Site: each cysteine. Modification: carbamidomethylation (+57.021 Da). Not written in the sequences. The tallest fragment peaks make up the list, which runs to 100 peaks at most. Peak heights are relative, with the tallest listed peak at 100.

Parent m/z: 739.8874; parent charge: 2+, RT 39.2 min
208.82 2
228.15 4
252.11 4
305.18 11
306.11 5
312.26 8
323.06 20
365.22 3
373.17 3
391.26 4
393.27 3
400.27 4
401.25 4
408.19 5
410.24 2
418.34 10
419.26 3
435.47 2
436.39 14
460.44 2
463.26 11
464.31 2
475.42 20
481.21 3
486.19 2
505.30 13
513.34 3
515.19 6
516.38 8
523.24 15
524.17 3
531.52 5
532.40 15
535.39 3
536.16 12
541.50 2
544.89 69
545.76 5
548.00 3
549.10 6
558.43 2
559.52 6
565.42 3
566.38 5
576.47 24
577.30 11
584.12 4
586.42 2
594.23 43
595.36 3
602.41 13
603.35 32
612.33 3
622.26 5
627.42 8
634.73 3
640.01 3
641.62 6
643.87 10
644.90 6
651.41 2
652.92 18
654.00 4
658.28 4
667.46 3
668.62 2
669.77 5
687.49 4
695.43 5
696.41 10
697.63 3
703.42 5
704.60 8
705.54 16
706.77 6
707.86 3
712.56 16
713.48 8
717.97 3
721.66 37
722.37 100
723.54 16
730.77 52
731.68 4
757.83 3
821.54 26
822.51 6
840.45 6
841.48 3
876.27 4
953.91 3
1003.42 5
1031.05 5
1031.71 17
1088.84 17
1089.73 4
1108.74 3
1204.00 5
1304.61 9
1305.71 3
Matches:
* SSTDGPIVLQYHR(+6.02) (98%)
PTMs: a heavy SILAC label on R13
Monoisotopic mass: 1477.7621 Da
Precursor mass error: -1.2 ppm
Matched intensity: 44%
Bond coverage: 8 of 12
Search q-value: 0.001
Source protein: tRNA (uracil(54)-C(5))-methyltransferase (TRM2, P33753)
Organism: Saccharomyces cerevisiae
Residues whose order the peaks leave open: P6-I7, L9-Q10, Y11-R13
Peak labels:
y3: 481.21
y5: 722.37
y6: 821.54
y8: 1031.71
y8++: 516.38
y9: 1088.84
y9++: 544.89
y10++: 602.41
y11: 1304.61
y11++: 652.92
y12++: 696.41
b4: 391.26
b7: 658.28
y3-H2O: 463.26
y5-H2O: 704.60
y5-NH3: 705.54
y11-H2O++: 643.87
b4-H2O: 373.17
precursor-H2O++: 730.77
y5 isotope: 723.54
y6 isotope: 822.51
y9 isotope: 1089.73
y11 isotope: 1305.71

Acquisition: Organism(s): Saccharomyces cerevisiae. The study looks for older proteins that are asymmetrically kept by budding yeast mother cells during division. Cells were synchronized in G1 with alpha-factor mating pheromone, then grown through one cycle while newly made proteins were labelled with a stable isotope amino acid. Mother and daughter cells were then separated and analysed in three datasets, each split into fractions. Sample conditions: material: mother cells; treatment: alpha-factor synchronization; time: one cell cycle after G1 release; fraction: fraction 15. The digesting enzyme was trypsin. The peptides were measured on LTQ Orbitrap. Fragment tolerance: 0.5 m/z.